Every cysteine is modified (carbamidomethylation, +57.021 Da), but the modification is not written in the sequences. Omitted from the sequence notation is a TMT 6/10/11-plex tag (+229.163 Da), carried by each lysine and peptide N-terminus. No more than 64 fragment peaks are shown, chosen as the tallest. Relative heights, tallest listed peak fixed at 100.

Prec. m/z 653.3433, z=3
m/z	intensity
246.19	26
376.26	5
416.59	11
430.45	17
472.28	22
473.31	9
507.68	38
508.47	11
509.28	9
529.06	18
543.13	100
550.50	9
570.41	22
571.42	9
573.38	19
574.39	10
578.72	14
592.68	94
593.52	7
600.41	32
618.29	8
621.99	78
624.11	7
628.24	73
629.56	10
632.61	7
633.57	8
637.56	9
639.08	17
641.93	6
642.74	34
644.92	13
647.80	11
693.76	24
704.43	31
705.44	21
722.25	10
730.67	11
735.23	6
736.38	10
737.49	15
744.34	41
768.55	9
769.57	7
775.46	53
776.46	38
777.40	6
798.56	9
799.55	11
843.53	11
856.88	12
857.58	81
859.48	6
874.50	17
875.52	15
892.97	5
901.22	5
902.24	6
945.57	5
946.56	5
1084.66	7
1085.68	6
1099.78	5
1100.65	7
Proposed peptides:
1) RLEACPGAVAMTPEAR (prob. 0.99)
Elemental formula: C79[13C]4H141N24[15N]O25S2
Calculated mass: 1957.0076 Da
Precursor mass error: +0.2 ppm
Intensity explained: 51%
Cleavages seen: 9 of 15
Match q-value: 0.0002
Protein match: Cysteine-rich protein 2-binding protein (KAT14, Q9H8E8)
Protein positions: 474-489
Measured neutral mass: 1957.008 Da
Order not fixed by the main ion series: R1-L2, E3-C5, P6-G7, P13-E14, A15-R16
Ion assignments:
246.19	26	y2
376.26	5	?
416.59	11	?
430.45	17	b5(2+)
472.28	22	y4
473.31	9	?
507.68	38	b7(2+)
508.47	11	?
509.28	9	?
529.06	18	?
543.13	100	b8(2+)
550.50	9	y11(2+)
570.41	22	?
571.42	9	?
573.38	19	y5
574.39	10	?
578.72	14	?
592.68	94	b9(2+)
593.52	7	?
600.41	32	a3
618.29	8	?
621.99	78	?
624.11	7	?
628.24	73	b10(2+)
629.56	10	?
632.61	7	?
633.57	8	?
637.56	9	?
639.08	17	?
641.93	6	?
642.74	34	?
644.92	13	?
647.80	11	?
693.76	24	b11(2+)
704.43	31	y6
705.44	21	?
722.25	10	?
730.67	11	y14(2+)
735.23	6	?
736.38	10	?
737.49	15	?
744.34	41	b12(2+)
768.55	9	?
769.57	7	?
775.46	53	y7
776.46	38	?
777.40	6	?
798.56	9	?
799.55	11	?
843.53	11	?
856.88	12	b14(2+)
857.58	81	?
859.48	6	b5
874.50	17	y8
875.52	15	?
892.97	5	?
901.22	5	?
902.24	6	?
945.57	5	y9
946.56	5	?
1084.66	7	b8
1085.68	6	?
1099.78	5	?
1100.65	7	?

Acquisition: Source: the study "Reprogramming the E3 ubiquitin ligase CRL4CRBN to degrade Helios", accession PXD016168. The sample was taken from Homo sapiens. Enzyme used for proteolysis: trypsin. Instrument: Orbitrap Fusion Lumos (fragmentation by CID). Fragment m/z values are accurate only to about 0.5.